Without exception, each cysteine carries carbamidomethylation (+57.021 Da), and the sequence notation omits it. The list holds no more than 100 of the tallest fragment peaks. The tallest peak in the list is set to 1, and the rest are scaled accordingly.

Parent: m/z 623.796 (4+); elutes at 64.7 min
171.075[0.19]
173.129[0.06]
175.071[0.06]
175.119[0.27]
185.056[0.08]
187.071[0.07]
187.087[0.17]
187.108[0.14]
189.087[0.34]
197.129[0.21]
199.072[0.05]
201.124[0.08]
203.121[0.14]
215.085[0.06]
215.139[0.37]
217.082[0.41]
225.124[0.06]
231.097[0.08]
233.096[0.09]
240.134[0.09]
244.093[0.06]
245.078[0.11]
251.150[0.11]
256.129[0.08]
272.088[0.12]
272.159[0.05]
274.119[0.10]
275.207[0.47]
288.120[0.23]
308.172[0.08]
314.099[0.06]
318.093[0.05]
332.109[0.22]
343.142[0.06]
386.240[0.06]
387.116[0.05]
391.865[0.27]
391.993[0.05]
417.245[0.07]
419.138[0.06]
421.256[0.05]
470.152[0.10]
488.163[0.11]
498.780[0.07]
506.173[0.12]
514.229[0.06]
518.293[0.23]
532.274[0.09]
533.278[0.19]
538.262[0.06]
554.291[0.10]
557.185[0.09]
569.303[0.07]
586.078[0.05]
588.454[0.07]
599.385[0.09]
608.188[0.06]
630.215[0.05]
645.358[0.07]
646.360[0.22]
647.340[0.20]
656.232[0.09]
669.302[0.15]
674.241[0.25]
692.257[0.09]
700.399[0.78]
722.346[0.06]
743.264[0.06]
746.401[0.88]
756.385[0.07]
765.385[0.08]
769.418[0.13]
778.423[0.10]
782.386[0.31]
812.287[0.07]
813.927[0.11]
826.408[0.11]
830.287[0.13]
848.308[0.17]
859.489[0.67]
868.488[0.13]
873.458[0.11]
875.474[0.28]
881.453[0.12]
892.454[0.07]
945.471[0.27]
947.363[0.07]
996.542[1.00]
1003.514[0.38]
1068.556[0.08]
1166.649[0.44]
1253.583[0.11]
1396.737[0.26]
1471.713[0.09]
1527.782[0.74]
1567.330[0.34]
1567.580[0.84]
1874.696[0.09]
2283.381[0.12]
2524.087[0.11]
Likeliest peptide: TDDSSWSSVMTEGLHIVENEKK (confidence 99%)
Mods: none; Intensity explained: 48%; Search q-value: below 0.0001; Protein match: CS domain-containing protein (A0A3Q0KMU1); Protein positions: 116-137; Protein's organism: Schistosoma mansoni; Observed mass: 2491.155 Da; Order not fixed by the main ion series: T1-D2, T11-E12, G13-L14, N19-E20
Ion assignments: 175.071 (internal-SS) | 187.071 (internal-EG) | 187.108 (internal-SV) | 189.087 (a2+) | 199.072 (b2-H2O+) | 215.085 (internal-MT-H2O) | 217.082 (b2+) | 231.097 (internal-TE) | 233.096 (internal-MT) | 244.093 (internal-EN) | 251.150 (internal-LH) | 274.119 (internal-SW) | 275.207 (y2+) | 288.120 (internal-TEG) | 308.172 (internal-GLH) | 314.099 (b3-H2O+) | 318.093 (internal-DDS) | 332.109 (b3+) | 386.240 (y3-H2O+) | 419.138 (b4+) | 421.256 (internal-GLHI) | 488.163 (b5-H2O+) | 498.780 (y8++) | 506.173 (b5+) | 518.293 (y4+) | 647.340 (y5+) | 674.241 (b6-H2O+) | 692.257 (b6+) | 746.401 (y6+) | 813.927 (y14++) | 848.308 (b8-H2O+) | 859.489 (y7+) | 892.454 (y16-NH3++) | 947.363 (b9-H2O+) | 996.542 (y8+) | 1166.649 (y10+) | 1396.737 (y12+) | 1527.782 (y13+)

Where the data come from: Species sampled: Schistosoma mansoni. Sample details: material: esophageal fragment; time: adult, 45 days after mouse infection. The proteins were cleaved with trypsin.